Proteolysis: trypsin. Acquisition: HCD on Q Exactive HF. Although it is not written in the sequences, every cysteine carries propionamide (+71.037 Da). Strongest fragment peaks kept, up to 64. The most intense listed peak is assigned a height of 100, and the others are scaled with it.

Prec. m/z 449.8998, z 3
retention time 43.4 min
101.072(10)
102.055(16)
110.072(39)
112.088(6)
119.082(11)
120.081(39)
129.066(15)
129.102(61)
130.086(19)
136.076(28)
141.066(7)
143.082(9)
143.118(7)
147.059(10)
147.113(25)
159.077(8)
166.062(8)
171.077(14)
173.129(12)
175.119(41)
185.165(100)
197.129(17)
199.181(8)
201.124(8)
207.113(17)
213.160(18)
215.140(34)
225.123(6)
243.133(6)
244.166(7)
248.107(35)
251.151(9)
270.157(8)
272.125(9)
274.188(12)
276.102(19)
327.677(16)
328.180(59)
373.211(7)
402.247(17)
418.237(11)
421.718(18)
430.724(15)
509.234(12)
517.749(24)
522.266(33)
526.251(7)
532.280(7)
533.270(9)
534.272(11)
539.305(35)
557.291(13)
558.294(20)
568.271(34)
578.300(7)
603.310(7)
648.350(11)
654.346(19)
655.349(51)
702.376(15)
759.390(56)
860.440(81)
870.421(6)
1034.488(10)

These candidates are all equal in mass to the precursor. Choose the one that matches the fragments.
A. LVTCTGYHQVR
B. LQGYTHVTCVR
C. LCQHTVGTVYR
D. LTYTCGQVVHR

Final answer: A, LVTCTGYHQVR. Series b and y, matched ions: 13 for A, 3 for B, 1 for C and 2 for D.

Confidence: very high
Peaks accounted for: 175.119 y1 | 274.188 y2 | 402.247 y3 | 539.305 y4 | 270.157 y4^2 | 702.376 y5 | 759.390 y6 | 860.440 y7 | 430.724 y7^2 | 1034.488 y8 | 517.749 y8^2 | 568.271 y9^2 | 213.160 b2 | 421.718 y7-H2O^2 | 509.234 y8-NH3^2 | 185.165 a2 | 141.066 TG-H2O internal | 159.077 TG internal | 173.129 VT-CO internal | 201.124 VT internal | 248.107 TC-CO internal | 276.102 TC internal | 101.072 imm(Q) | 110.072 imm(H) | 112.088 imm(R-NH3) | 136.076 imm(Y)